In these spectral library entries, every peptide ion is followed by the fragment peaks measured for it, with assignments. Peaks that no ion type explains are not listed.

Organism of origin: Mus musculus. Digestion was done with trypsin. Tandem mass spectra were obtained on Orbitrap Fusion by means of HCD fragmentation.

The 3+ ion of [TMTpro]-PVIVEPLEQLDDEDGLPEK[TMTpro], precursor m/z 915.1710
101.0713 3 imm Q
183.1492 8 internal PL-CO
211.1446 8 internal PL
305.2160 6 whole tag
339.2118 11 y3 2+
340.1870 13 internal EPL
451.3214 25 y1
468.2461 16 internal PLEQ
501.3376 27 b2
580.3640 8 y2
614.4221 33 b3
677.4184 100 y3
713.4905 25 b4
842.5328 83 b5
1052.6714 10 b7
1181.7148 10 b8
Confidence in the match: 99%

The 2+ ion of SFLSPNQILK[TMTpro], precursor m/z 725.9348
120.0816 6 imm F
184.1089 4 internal PN-CO
185.0920 4 internal SP
201.1243 6 internal LS
207.1138 34 a2
212.1040 17 internal PN
235.1089 29 b2
243.1094 8 internal NQ
305.2169 14 whole tag
340.1635 34 internal PNQ
348.1936 17 b3
435.2269 5 b4
451.3236 100 y1
453.2477 13 internal PNQI
500.3134 7 y6-NH3 2+
508.8293 8 y6 2+
564.4085 94 y2
677.4926 33 y3
788.5204 10 y4-NH3
805.5449 7 y4
919.5895 9 y5
1016.6490 23 y6
1103.6821 7 y7
Confidence in the match: 99%

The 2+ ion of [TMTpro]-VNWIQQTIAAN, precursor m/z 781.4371
101.0713 8 imm Q
159.0921 11 imm W
204.0985 6 y2
212.1036 16 internal QT-H2O
230.1144 7 internal QT
242.1510 5 internal IQ
257.1254 9 y3-H2O
305.2160 13 whole tag
376.2891 5 a1
404.2849 15 b1
518.3282 29 b2
676.4128 20 a3
704.4081 98 b3
789.4968 11 a4
817.4922 100 b4
917.5586 6 a5
945.5513 52 b5
1073.6086 8 b6
1156.6472 19 b7-H2O
1174.6586 6 b7
Confidence in the match: 99%